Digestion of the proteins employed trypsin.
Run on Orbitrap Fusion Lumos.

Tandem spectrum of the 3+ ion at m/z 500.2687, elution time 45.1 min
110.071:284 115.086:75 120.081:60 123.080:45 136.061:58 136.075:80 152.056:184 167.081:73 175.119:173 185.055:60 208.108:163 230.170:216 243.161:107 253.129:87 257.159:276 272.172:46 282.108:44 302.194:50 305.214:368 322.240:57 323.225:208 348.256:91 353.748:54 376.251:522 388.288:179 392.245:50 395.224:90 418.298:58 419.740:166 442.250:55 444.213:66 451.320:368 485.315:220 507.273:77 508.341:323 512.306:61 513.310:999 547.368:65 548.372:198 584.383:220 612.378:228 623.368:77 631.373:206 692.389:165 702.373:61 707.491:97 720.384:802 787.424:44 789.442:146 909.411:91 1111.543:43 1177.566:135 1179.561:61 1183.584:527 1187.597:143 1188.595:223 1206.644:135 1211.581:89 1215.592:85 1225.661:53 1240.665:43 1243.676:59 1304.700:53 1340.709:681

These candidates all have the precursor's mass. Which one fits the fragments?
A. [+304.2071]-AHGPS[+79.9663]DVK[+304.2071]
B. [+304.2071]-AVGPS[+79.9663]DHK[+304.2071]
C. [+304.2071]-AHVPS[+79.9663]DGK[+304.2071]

The answer is C. In terms of matched b and y ions, the counts are 4 for A, 2 for B and 8 for C.

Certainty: confident
Ions assigned: 110.07 is imm(H), 257.16 is b2(2+), 305.21 is tag ion, 348.26 is a1, 376.25 is b1, 395.22 is y5-H3PO4(2+), 444.21 is y5(2+), 451.32 is y1, 485.32 is a2, 508.34 is y2, 513.31 is b2, 584.38 is a3, 612.38 is b3, 623.37 is y3, 692.39 is y4-H3PO4, 789.44 is y5-H3PO4